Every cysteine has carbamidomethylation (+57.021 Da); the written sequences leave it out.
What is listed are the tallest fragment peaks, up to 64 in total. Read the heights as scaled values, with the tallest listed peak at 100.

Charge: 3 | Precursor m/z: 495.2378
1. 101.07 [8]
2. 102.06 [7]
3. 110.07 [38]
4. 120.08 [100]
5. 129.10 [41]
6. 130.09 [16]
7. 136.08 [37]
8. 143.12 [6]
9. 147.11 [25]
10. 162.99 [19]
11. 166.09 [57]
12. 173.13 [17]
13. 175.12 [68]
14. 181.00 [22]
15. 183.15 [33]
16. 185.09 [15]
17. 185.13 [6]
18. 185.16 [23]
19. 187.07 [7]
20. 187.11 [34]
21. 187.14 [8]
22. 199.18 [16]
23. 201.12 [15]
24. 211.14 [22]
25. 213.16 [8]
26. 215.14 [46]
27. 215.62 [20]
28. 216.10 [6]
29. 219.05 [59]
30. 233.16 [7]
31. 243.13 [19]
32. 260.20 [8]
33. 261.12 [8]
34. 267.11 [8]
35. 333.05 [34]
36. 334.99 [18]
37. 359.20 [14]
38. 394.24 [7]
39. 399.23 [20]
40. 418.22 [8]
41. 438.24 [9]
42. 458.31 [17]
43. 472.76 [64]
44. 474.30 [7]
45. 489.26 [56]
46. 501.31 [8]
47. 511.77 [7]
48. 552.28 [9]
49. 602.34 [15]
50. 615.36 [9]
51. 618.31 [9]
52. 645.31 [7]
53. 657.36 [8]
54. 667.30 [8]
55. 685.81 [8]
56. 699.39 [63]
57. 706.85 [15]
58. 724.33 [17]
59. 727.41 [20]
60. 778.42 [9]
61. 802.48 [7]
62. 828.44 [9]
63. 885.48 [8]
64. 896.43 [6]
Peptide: LEM(+15.99)EHEPIAGWR, probability 99%
PTMs: oxidation on M3
Calculated monoisotopic mass: 1482.6925 Da
Share of listed intensity explained: 25%
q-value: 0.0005
Neutral mass: 1482.692 Da
Order not fixed by the main ion series: M3-H5, G10-W11
Labelled peaks: 102.06 -> immonium E, 110.07 -> immonium H, 175.12 -> y1, 215.14 -> a2, 243.13 -> b2, 418.22 -> y3, 489.26 -> y4, 602.34 -> y5, 685.81 -> y11++, 699.39 -> y6, 828.44 -> y7

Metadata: Protease used: trypsin. Mass spectrometer: Q Exactive HF.